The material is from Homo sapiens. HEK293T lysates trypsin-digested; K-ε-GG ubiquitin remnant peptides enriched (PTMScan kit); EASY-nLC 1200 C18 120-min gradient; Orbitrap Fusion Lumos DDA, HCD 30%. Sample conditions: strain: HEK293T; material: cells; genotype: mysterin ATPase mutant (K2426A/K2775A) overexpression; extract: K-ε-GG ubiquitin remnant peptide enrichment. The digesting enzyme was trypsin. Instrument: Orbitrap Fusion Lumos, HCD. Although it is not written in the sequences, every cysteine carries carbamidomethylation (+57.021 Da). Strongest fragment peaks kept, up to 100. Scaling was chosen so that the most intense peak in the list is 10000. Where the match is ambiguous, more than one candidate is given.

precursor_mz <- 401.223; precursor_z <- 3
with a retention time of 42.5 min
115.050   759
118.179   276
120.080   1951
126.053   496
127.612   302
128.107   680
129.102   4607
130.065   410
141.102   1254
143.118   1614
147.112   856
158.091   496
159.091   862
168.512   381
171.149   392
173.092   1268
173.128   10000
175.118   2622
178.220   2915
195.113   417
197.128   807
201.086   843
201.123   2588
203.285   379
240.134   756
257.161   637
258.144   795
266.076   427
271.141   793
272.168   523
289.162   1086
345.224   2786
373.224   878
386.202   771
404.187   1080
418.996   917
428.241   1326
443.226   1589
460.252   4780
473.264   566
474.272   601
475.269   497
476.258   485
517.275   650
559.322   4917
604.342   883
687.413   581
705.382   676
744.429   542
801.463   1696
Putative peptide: TVAEK(gg)VDAVR (near certain)
Modified residues: a diglycine remnant of ubiquitin on K5
Formula: C50H88N16O18
Explained intensity: 50%
Bond coverage: 6 of 9
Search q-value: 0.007
Protein match: Lys-63-specific deubiquitinase BRCC36 (BRCC3, P46736)
Protein's organism: Homo sapiens
Observed mass: 1200.647 Da
Stretches of unproven order: T1-V2, A3-E4, A8-V9
Interpreted peaks:
* 158.091 = y1-NH3
* 173.092 = AE-CO internal
* 173.128 = a2
* 175.118 = y1
* 201.086 = AE internal
* 201.123 = b2
* 257.161 = y2-NH3
* 345.224 = y3
* 443.226 = y4-NH3
* 460.252 = y4
* 559.322 = y5
* 801.463 = y6